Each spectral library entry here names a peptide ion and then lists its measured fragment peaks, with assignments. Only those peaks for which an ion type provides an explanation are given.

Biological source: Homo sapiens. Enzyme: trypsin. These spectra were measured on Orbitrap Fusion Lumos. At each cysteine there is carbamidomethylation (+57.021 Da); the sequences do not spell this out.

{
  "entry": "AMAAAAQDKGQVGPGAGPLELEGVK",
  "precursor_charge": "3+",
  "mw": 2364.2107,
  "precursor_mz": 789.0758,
  "Mz": [175.09,203.08,212.10,214.12,226.12,274.12,283.14,285.15,303.20,345.16,372.18,416.19,432.24,487.22,545.32,583.82,612.33,674.36,787.44,875.96,884.49,941.51,975.50,976.01,1002.50,1012.55,1043.48,1069.57,1082.06,1142.54,1166.62,1199.57,1223.64,1322.72,1507.79],
  "abundance": [66,52,14,15,16,96,16,28,29,32,23,24,22,15,23,57,13,18,13,14,58,100,15,35,14,31,38,54,20,26,77,15,97,21,21],
  "ann": ["a2","b2","int GPG","int AAA","int PGA","b3","int GPGA","int GQV","y3","b4","int QDK","b5","y4","b6","y5","y12++","y13++","y6","y7","y18++","y8","y9","y20++","y20++ 13C","y21-NH3++","y10","b11","y11","y23++","b12","y12","b13","y13","y14","y16"]
}
Conf.: 0.99